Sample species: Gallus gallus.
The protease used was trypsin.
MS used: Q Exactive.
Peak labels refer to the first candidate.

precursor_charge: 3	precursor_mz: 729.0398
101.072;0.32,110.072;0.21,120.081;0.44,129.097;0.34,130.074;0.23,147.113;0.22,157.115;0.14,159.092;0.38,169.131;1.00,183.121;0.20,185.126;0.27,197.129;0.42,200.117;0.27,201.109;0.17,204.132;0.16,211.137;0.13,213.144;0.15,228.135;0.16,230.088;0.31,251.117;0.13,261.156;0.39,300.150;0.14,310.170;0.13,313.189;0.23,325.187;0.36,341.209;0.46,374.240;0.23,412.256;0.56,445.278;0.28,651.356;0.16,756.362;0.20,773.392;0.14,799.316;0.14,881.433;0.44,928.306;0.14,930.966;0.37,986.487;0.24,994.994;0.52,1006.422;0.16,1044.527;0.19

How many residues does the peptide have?
Residue count: 20.

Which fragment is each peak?
169.131 = a(2); 994.994 = y(18)^2; 881.433 = y(16)^2; 120.081 = immonium F; 197.129 = b(2); 261.156 = y(3); 159.092 = immonium W; 930.966 = y(17)^2; 325.187 = b(3); 101.072 = immonium Q; 445.278 = y(5); 986.487 = y(18)-NH3^2; 374.240 = y(4); 147.113 = y(1); 1044.527 = y(19)^2; 204.132 = y(2); 228.135 = VQ internal; 773.392 = y(14)^2

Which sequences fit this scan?
PVQVSEGREPDNFWVALGGK (firm)

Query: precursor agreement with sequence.
The theoretical m/z is 729.0394, which gives an error of +0.6 ppm.